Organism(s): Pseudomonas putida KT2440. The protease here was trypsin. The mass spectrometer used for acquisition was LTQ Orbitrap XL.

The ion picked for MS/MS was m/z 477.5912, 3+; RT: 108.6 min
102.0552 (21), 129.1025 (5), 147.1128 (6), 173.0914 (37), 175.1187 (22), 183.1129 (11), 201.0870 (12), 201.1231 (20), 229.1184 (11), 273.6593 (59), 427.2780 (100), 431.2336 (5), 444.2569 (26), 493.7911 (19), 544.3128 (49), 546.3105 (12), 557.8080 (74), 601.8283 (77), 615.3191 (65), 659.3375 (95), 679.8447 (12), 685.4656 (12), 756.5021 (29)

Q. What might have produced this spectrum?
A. LDDTVILDGASRR
Confidence: 99%

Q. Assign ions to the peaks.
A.
175.1187,y1
201.1231,a2
229.1184,b2
273.6593,y5++
444.2569,y8++
493.7911,y9++
544.3128,y10++
546.3105,y5
601.8283,y11++
659.3375,y12++

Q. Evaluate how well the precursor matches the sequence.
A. Calc. m/z 477.5914, error -0.5 ppm.

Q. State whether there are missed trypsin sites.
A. 1; cleavage was missed after R12.

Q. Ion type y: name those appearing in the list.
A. y1, y5, y8, y9, y10, y11 and y12.

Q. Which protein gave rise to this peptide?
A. DNA mismatch repair protein MutS (mutS, Q88ME7), residues 260 to 272.